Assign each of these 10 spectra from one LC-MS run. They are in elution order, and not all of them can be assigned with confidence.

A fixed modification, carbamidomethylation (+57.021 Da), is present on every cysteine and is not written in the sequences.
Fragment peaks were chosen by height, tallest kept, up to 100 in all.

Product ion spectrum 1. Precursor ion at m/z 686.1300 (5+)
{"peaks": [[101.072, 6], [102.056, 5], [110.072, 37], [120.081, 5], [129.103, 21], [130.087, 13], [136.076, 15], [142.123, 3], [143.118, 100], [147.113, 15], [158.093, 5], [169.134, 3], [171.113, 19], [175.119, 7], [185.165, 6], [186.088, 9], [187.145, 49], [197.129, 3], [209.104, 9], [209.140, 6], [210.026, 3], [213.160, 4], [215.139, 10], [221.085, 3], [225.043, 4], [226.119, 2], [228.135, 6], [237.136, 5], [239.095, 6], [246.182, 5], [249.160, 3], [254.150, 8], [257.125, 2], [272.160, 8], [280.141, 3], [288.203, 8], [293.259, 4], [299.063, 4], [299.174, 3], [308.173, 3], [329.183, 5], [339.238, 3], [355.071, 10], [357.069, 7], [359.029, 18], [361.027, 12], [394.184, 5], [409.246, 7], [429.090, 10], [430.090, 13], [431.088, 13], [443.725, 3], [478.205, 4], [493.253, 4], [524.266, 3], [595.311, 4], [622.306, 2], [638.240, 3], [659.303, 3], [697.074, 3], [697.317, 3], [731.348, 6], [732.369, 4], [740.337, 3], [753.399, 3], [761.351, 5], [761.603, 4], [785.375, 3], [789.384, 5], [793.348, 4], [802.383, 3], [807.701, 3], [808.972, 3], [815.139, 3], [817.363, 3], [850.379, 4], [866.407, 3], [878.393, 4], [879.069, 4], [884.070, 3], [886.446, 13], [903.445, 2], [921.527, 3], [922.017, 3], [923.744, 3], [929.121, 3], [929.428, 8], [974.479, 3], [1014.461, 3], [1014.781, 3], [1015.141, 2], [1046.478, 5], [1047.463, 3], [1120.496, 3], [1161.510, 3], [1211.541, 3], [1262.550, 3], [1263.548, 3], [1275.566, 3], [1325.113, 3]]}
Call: GITINAAHVEYSTAARHYAHTDCPGHADYVK as its M+1 isotope
Match confidence: probable
Modifications: only the fixed ones | Molecular formula: C149H221N45O47S | From protein: Elongation factor Tu, mitochondrial (TUFM, P49411)
Interpreted peaks: 102.056 immonium E, 110.072 immonium H, 129.103 y(1)-H2O, 130.087 y(1)-NH3, 136.076 immonium Y, 143.118 a(2), 147.113 y(1), 158.093 int(NA-CO), 171.113 b(2), 186.088 int(NA), 187.145 int(IT-CO), 197.129 int(IT-H2O), 209.104 int(AH), 209.140 int(HV-CO), 215.139 int(IT), 228.135 int(IN), 237.136 int(HV), 246.182 y(2), 254.150 b(3)-H2O, 257.125 int(NAA), 272.160 b(3), 280.141 int(AAH), 299.174 int(INA), 308.173 int(AHV), 329.183 int(TIN), 394.184 int(NAAH), 409.246 y(3), 443.725 y(8)^2, 478.205 int(PGHAD), 524.266 y(4), 595.311 y(5), 732.369 y(6), 789.384 y(7), 817.363 y(14)^2, 850.379 y(22)^3, 886.446 y(8), 1014.461 y(27)^3, 1046.478 y(9), 1120.496 y(20)-NH3^2, 1161.510 y(10), 1262.550 y(11), 1263.548 y(11) 13C

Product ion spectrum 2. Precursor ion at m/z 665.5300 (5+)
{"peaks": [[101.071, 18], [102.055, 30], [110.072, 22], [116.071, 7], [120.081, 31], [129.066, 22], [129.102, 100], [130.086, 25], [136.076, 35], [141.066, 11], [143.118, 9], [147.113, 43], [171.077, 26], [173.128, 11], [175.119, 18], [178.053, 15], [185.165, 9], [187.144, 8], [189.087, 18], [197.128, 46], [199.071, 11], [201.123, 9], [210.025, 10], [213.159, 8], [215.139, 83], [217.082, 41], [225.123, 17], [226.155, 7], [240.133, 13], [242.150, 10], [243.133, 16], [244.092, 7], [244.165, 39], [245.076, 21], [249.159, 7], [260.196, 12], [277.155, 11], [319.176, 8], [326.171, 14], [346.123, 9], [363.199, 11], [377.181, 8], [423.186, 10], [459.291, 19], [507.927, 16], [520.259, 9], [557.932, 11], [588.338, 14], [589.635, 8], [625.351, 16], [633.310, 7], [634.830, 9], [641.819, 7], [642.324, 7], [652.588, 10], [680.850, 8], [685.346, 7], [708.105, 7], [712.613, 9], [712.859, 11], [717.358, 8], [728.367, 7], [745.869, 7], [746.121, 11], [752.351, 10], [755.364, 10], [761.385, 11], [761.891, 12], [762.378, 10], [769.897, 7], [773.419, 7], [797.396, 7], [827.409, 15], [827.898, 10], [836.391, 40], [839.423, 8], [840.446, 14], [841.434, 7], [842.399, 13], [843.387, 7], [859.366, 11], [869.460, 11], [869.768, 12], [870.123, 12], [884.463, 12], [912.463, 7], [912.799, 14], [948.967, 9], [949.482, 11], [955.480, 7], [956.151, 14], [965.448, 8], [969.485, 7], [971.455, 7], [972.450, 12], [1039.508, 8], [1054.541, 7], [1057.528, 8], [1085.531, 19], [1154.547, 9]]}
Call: ELTDEEAERLQ(deam)LEIDQKKDAENHEAQLK
Match confidence: favoured
Other candidates: ELTDEEAERLQLEIDQ(deam)KKDAENHEAQLK - outside chance; ELTDEEAERLQLEIDQKKDAENHEAQLK as its M+1 isotope - outside chance
From protein: Nuclear migration protein nudC (NUDC, Q9Y266)
Interpreted peaks (first sequence): 101.071 immonium Q, 102.055 a(1), 110.072 immonium H, 129.102 y(1)-H2O, 130.086 y(1)-NH3, 147.113 y(1), 215.139 a(2), 225.123 b(2)-H2O, 243.133 b(2), 260.196 y(2), 326.171 b(3)-H2O, 346.123 int(TDE), 363.199 y(6)^2, 459.291 y(4), 520.259 y(9)^2, 588.338 y(5), 589.635 y(15)^3, 633.310 y(11)-NH3^2, 641.819 y(11)^2, 642.324 y(11)^2 13C, 761.385 y(13)-NH3^2, 761.891 y(13)-NH3^2 13C, 762.378 b(19)^3, 769.897 y(13)^2, 827.409 y(14)^2, 839.423 y(7), 869.768 y(22)^3, 912.799 y(23)^3, 1039.508 y(9), 1085.531 b(18)^2, 1154.547 y(10)

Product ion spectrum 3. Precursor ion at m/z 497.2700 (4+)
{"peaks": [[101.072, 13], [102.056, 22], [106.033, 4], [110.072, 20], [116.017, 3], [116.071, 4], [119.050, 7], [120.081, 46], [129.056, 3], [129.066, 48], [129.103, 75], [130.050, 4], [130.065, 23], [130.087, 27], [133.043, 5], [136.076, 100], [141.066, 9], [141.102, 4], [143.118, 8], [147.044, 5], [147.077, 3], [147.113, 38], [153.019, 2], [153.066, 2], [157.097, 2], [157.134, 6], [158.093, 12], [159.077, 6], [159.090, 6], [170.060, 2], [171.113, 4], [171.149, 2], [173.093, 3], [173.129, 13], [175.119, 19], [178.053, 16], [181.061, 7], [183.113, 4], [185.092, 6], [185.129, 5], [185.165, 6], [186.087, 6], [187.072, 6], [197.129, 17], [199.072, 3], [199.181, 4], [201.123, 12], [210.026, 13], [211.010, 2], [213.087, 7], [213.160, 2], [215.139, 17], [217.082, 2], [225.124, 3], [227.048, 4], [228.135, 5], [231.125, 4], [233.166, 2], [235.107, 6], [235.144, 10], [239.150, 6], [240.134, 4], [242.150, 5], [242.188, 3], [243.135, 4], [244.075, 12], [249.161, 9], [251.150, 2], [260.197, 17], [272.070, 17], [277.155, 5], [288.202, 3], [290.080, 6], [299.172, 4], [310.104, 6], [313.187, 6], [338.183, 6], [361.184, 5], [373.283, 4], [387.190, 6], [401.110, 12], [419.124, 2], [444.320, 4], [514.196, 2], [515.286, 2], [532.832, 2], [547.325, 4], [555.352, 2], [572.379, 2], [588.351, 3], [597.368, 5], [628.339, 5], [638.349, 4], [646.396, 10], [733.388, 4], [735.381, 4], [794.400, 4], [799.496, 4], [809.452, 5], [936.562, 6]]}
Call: ECELYVQKHNIQALLK
Match confidence: secure
Modifications: only the fixed ones | Molecular formula: C88H144N24O26S | Error: +5.3 ppm | From protein: cAMP-dependent protein kinase type I-alpha regulatory subunit (PRKAR1A, P10644)
Interpreted peaks: 101.072 immonium Q, 102.056 a(1), 110.072 immonium H, 129.103 y(1)-H2O, 130.087 y(1)-NH3, 133.043 immonium C(cam), 136.076 immonium Y, 147.113 y(1), 242.188 y(2)-H2O, 260.197 y(2), 272.070 b(2)-H2O, 290.080 b(2), 313.187 int(IQA), 373.283 y(3), 401.110 b(3)-H2O, 419.124 b(3), 444.320 y(4), 514.196 b(4)-H2O, 532.832 y(9)^2, 555.352 y(5)-NH3, 572.379 y(5), 588.351 y(10)-NH3^2, 646.396 y(11)^2, 799.496 y(7), 936.562 y(8)

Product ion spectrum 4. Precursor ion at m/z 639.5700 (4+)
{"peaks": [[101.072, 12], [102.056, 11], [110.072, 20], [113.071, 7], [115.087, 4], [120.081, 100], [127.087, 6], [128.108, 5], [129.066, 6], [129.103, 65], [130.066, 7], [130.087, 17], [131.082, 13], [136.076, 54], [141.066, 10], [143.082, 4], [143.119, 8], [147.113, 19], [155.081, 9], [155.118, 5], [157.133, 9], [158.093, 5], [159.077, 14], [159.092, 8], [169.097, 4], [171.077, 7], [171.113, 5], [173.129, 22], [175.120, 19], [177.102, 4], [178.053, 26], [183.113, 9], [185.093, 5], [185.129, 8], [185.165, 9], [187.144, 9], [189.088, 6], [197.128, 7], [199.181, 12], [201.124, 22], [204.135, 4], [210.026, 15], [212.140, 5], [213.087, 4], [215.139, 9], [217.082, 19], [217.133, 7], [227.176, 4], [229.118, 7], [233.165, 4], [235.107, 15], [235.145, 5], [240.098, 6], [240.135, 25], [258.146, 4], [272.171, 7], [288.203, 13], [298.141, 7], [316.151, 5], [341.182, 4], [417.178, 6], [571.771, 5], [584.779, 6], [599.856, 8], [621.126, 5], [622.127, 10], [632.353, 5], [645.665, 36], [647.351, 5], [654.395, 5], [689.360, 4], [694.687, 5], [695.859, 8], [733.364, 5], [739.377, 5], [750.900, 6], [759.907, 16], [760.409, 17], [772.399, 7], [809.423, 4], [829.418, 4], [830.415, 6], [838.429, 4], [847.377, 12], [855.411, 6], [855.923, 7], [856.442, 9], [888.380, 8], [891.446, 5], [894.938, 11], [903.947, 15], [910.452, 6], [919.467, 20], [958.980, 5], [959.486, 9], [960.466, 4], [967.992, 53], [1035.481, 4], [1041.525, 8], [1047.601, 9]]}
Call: GTVTDFPGFDERADAETLRKAMK
Match confidence: probable
Modifications: none | Molecular formula: C110H175N31O37S | Error: +0.9 ppm | From protein: Annexin A5 (ANXA5, P08758)
Interpreted peaks: 102.056 immonium E, 120.081 immonium F, 129.103 y(1)-H2O, 130.087 y(1)-NH3, 131.082 a(2), 141.066 b(2)-H2O, 147.113 y(1), 159.077 b(2), 240.135 b(3)-H2O, 258.146 b(3), 298.141 int(VTD-H2O), 316.151 int(VTD), 341.182 b(4)-H2O, 417.178 int(DFPG), 645.665 y(17)^3, 694.687 y(18)^3, 750.900 y(13)-H2O^2, 759.907 y(13)^2, 760.409 y(13)^2 13C, 919.467 y(16)^2, 958.980 y(17)-H2O^2, 959.486 y(17)-NH3^2, 967.992 y(17)^2, 1041.525 y(18)^2, 1047.601 y(9)

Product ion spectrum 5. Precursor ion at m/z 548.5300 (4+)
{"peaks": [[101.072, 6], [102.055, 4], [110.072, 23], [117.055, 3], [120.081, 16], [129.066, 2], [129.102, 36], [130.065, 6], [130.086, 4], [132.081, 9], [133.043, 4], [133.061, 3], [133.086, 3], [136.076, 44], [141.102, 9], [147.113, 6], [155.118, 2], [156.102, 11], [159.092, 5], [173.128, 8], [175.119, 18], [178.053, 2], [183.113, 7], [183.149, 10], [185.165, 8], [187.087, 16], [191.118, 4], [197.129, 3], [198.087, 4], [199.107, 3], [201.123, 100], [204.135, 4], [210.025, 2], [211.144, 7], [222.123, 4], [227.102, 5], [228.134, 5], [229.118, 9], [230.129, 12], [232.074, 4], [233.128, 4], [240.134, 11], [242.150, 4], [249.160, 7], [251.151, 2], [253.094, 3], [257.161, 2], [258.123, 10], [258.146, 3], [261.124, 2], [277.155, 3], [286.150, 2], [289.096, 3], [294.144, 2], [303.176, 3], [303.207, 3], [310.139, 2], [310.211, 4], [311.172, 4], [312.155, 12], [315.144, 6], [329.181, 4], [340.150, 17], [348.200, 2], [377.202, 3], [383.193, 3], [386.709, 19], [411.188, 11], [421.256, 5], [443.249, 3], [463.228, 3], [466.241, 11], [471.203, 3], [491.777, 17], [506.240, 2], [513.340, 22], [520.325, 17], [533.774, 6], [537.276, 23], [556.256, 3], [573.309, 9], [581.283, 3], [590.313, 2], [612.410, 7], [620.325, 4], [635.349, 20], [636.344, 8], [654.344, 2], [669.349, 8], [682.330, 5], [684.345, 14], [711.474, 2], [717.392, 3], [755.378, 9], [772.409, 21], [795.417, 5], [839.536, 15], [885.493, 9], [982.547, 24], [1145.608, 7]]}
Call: DIEKACQSIYPLHDVFVR as its M+1 isotope
Match confidence: probable
Modifications: only the fixed ones | Molecular formula: C98H152N26O29S | From protein: Small ribosomal subunit protein eS1 (RPS3A, P61247)
Interpreted peaks: 101.072 immonium Q, 102.055 immonium E, 110.072 immonium H, 120.081 immonium F, 133.043 immonium C(cam), 136.076 immonium Y, 175.119 y(1), 183.149 int(PL-CO), 201.123 a(2), 211.144 int(PL), 229.118 b(2), 232.074 int(AC), 233.128 int(YP-CO), 240.134 int(EK-H2O), 249.160 int(IY-CO), 251.151 int(LH), 253.094 int(HD), 257.161 y(2)-NH3, 258.146 int(EK), 261.124 int(YP), 277.155 int(IY), 289.096 int(CQ), 311.172 int(EKA-H2O), 329.181 int(EKA), 340.150 b(3)-H2O, 348.200 int(PLH), 386.709 y(6)^2, 421.256 y(3), 443.249 y(7)^2, 463.228 int(PLHD), 491.777 y(8)^2, 520.325 y(4), 573.309 y(9)^2, 635.349 y(5), 755.378 y(6)-NH3, 772.409 y(6), 885.493 y(7), 982.547 y(8), 1145.608 y(9)

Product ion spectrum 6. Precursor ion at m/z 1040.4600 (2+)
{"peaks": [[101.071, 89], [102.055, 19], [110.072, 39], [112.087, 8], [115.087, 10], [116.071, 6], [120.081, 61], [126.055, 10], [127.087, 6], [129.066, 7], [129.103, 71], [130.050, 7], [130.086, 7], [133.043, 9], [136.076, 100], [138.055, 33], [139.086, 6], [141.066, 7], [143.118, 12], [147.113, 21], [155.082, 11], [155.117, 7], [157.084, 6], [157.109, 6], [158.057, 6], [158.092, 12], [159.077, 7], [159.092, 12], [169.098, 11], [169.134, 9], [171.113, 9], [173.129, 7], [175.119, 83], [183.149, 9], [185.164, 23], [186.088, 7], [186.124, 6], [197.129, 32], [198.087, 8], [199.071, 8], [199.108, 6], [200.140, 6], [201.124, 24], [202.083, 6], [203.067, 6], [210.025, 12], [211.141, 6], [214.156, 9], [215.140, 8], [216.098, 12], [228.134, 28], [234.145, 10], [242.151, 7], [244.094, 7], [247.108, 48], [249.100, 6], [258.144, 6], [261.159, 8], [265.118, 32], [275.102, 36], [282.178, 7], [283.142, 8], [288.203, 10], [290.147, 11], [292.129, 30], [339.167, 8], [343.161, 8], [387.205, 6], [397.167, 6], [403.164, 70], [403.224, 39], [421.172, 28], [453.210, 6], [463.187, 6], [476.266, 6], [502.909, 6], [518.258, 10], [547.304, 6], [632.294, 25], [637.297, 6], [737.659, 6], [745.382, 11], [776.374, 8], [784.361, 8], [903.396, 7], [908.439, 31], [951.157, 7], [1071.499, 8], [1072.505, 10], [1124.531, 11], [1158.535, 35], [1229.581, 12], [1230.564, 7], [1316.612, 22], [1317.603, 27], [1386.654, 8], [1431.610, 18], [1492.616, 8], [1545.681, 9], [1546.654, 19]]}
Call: EYQLN(deam)DSASYYLNDLDR
Match confidence: secure
Modifications: deamidation on N5 | Molecular formula: C90H130N22O35 | Error: -0.7 ppm | From protein: Guanine nucleotide-binding protein G(i) subunit alpha-3 (GNAI3, P08754)
Interpreted peaks: 101.071 immonium Q, 102.055 a(1), 112.087 immonium R-NH3, 136.076 immonium Y, 157.109 y(1)-H2O, 158.092 y(1)-NH3, 175.119 y(1), 265.118 a(2), 275.102 b(2)-H2O, 290.147 y(2), 343.161 int(LND), 403.164 b(3)-H2O, 403.224 y(3), 421.172 b(3), 518.258 y(4), 632.294 y(5), 745.382 y(6), 908.439 y(7), 1071.499 y(8), 1072.505 y(8) 13C, 1158.535 y(9), 1229.581 y(10), 1316.612 y(11), 1431.610 y(12), 1546.654 y(13)

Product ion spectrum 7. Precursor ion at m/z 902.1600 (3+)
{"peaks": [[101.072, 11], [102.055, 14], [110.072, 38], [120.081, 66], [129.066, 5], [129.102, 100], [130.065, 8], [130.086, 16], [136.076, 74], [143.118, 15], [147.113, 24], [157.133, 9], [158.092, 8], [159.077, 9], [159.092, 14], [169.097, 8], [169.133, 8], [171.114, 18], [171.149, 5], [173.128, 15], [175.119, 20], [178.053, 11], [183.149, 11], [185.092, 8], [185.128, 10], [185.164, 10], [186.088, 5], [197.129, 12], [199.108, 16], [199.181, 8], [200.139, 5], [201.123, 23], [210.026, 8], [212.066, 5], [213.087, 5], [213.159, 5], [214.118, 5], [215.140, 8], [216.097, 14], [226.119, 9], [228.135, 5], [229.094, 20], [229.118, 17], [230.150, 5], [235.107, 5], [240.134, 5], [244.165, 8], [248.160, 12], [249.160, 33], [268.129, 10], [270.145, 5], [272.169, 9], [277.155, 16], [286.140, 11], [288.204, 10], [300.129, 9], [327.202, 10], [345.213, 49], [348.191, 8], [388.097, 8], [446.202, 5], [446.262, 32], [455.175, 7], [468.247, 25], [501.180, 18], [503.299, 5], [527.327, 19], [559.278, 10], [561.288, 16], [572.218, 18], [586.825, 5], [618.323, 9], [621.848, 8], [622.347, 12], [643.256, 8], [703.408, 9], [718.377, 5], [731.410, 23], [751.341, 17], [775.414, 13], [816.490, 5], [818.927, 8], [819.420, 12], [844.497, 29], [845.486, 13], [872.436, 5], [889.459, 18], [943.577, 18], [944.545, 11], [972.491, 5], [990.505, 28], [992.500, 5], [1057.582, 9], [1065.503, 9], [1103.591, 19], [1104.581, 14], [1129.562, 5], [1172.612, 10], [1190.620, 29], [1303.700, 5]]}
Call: KFGGIDILVNNASAISLTNTLDTPTK as its M+1 isotope
Match confidence: probable
Modifications: none | Molecular formula: C119H199N31O40 | From protein: Hydroxysteroid dehydrogenase-like protein 2 (HSDL2, Q6YN16)
Interpreted peaks: 120.081 immonium F, 129.102 y(1)-H2O, 130.086 y(1)-NH3, 147.113 y(1), 158.092 b(3)-H2O^2, 228.135 int(GGI), 230.150 y(2)-H2O, 248.160 y(2), 286.140 int(GID), 300.129 int(NNA), 327.202 y(3)-H2O, 345.213 y(3), 446.262 y(4), 503.299 b(5), 561.288 y(5), 618.323 b(6), 621.848 b(12)^2, 622.347 b(12)^2 13C, 731.410 b(7), 775.414 y(7), 844.497 b(8), 872.436 y(8)-NH3, 889.459 y(8), 943.577 b(9), 972.491 y(9)-H2O, 990.505 y(9), 1103.591 y(10), 1172.612 y(11)-H2O, 1190.620 y(11), 1303.700 y(12)

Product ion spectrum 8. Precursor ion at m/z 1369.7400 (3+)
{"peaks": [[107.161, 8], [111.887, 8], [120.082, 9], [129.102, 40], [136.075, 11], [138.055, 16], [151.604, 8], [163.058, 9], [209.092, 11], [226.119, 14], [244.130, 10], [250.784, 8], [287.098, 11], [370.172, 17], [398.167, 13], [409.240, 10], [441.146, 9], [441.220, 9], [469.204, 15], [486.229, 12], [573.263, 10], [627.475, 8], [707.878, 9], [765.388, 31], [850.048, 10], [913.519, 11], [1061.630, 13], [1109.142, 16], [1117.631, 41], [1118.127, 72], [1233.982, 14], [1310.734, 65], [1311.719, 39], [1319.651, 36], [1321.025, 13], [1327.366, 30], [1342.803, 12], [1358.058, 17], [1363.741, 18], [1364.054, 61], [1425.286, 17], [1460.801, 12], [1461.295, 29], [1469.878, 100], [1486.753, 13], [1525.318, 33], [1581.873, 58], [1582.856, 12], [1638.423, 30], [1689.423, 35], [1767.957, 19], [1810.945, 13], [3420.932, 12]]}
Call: KDGNASGTTLLEALDCILPPTRPTDKPLRLPLQDVYK as its M+1 isotope
Match confidence: uncertain
Other candidates: KDGNASGTTLLEALDCILPPTRPTDKPLRLPLQ(deam)DVYK - outside chance
The extra dalton could be deamidation or an isotope peak.
Interpreted peaks (first sequence): 129.102 y(1)-H2O, 136.075 immonium Y, 226.119 b(2)-H2O, 244.130 b(2), 287.098 int(DGN), 398.167 b(4)-NH3, 409.240 y(3), 469.204 b(5)-NH3, 486.229 b(5), 573.263 b(6), 1117.631 y(19)^2, 1118.127 y(19)^2 13C, 1310.734 y(22)^2, 1363.741 prec-NH3^3, 1469.878 y(12), 1486.753 b(15)

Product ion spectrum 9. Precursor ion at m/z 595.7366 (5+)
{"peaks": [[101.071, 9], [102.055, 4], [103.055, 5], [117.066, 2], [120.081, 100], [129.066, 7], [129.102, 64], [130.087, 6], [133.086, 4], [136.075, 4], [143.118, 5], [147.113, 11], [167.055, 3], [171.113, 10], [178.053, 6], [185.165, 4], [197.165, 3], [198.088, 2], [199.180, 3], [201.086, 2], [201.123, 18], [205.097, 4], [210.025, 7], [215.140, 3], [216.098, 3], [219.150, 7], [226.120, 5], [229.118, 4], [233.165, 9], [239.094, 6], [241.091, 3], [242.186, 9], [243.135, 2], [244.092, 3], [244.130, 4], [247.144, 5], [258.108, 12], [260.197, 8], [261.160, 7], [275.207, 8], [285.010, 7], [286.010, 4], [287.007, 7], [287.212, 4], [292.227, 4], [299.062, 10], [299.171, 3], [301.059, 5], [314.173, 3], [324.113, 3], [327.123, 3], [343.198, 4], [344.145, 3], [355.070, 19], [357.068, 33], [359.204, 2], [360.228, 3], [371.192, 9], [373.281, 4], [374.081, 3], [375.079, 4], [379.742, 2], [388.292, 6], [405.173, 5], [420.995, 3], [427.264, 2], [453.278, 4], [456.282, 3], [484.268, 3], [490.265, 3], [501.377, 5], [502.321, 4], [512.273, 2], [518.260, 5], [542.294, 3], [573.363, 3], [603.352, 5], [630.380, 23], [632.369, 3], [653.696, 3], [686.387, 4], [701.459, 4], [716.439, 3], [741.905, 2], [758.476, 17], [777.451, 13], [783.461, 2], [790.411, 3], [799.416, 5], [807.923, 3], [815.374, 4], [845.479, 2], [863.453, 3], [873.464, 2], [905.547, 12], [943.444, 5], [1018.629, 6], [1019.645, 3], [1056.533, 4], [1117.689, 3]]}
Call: LGGSQEDQIKNAIDKLFVLFGAEILKK
Match confidence: probable
Modifications: none | Molecular formula: C136H224N34O40 | Error: -2.4 ppm | From protein: Transaldolase (TALDO1, P37837)
Interpreted peaks: 101.071 immonium Q, 102.055 immonium E, 120.081 immonium F, 129.102 y(1)-H2O, 130.087 y(1)-NH3, 143.118 a(2), 147.113 y(1), 171.113 b(2), 258.108 int(GAE), 275.207 y(2), 299.171 int(NAI), 314.173 int(AEI), 360.228 int(LFV), 371.192 int(GAEI), 379.742 y(7)^2, 388.292 y(3), 427.264 int(IKNA), 453.278 y(8)^2, 501.377 y(4), 701.459 y(6), 758.476 y(7), 790.411 b(15)-H2O^2, 799.416 b(15)^2, 905.547 y(8), 1018.629 y(9), 1056.533 b(10), 1117.689 y(10)

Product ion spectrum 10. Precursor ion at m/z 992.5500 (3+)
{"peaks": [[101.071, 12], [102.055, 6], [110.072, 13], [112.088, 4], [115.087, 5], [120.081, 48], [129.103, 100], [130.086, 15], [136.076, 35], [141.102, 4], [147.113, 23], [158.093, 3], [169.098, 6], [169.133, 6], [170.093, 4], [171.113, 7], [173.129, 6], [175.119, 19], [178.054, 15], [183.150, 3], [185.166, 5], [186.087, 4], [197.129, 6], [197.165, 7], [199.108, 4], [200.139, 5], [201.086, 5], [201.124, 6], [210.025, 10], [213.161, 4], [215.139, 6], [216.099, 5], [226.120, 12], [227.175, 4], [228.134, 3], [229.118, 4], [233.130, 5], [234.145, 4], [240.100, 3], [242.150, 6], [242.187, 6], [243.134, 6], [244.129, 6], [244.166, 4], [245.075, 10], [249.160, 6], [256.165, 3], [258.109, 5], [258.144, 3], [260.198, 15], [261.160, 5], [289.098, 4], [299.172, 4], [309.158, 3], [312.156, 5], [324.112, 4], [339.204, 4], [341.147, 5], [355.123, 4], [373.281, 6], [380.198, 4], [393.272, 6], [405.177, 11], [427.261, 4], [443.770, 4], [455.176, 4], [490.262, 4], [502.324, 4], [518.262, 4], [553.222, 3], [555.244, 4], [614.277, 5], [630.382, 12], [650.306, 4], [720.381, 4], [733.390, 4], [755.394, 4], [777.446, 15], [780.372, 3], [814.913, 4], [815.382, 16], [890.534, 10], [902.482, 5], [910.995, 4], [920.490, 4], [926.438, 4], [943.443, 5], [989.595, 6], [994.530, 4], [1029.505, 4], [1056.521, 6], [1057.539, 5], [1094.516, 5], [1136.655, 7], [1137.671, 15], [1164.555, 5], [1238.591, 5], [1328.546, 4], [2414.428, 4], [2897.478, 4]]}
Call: KLGGSQEDQIKN(deam)AIDKLFVLFGAEILK
Match confidence: secure
Modifications: deamidation on N12 | Molecular formula: C136H223N33O41 | Error: -3.3 ppm | From protein: Transaldolase (TALDO1, P37837)
Interpreted peaks: 101.071 immonium Q, 102.055 immonium E, 120.081 immonium F, 129.103 y(1)-H2O, 130.086 y(1)-NH3, 141.102 b(3)-H2O^2, 147.113 y(1), 228.134 int(LGG), 242.187 b(2), 258.109 int(GAE), 260.198 y(2), 339.204 b(4)-NH3, 373.281 y(3), 405.177 int(FGAE), 502.324 y(4), 630.382 y(6), 733.390 b(14)-H2O^2, 777.446 y(7), 815.382 b(8), 890.534 y(8), 920.490 b(17)^2, 926.438 b(9)-NH3, 943.443 b(9), 989.595 y(9), 1056.521 b(10), 1136.655 y(10)

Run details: Origin (species): Homo sapiens. Sample details: material: peripheral blood mononuclear cells; treatment: inflammatory stimulation; extract: cytoplasmic protein fraction; method: Q Exactive, shotgun LC-MS/MS. Cleavage enzyme: trypsin. The spectra were recorded with HCD fragmentation.